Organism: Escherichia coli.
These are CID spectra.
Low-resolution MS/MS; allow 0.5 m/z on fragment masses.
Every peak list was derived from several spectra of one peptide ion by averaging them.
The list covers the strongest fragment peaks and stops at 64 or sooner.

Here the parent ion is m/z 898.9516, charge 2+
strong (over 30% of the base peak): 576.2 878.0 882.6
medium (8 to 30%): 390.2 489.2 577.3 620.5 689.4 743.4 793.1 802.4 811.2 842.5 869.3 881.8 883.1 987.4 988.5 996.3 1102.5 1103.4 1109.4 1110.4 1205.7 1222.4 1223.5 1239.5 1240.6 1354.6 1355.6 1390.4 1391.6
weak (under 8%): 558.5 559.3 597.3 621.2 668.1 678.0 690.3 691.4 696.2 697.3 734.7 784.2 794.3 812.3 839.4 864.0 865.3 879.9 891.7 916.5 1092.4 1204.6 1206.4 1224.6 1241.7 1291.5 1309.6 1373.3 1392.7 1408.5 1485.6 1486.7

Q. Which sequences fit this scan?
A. [+42.0106]-AVVMDHDANIISVSQR (99%)

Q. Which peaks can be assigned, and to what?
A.
| m/z | ion |
|---|---|
| 390.2 | y3 |
| 489.2 | y4 |
| 559.3 | y5-NH3 |
| 576.2 | y5 |
| 577.3 | y5 isotope |
| 620.5 | y11²⁺ |
| 678.0 | y12²⁺ |
| 689.4 | y6 |
| 690.3 | y6 isotope |
| 743.4 | y13²⁺ |
| 793.1 | y14²⁺ |
| 802.4 | y7 |
| 842.5 | y15²⁺ |
| 916.5 | y8 |
| 987.4 | y9 |
| 988.5 | y9 isotope |
| 1102.5 | y10 |
| 1103.4 | y10 isotope |
| 1204.6 | b11-NH3 |
| 1239.5 | y11 |
| 1240.6 | y11 isotope |
| 1291.5 | b12-NH3 |
| 1354.6 | y12 |
| 1355.6 | y12 isotope |
| 1485.6 | y13 |
| 1486.7 | y13 isotope |

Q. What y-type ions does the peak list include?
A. y3, y4, y5, y6, y7, y8, y9, y10, y11, y12, y13, y14 and y15.

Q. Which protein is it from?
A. Glycerol kinase (glpK, P0A6F3), residues 19 to 34.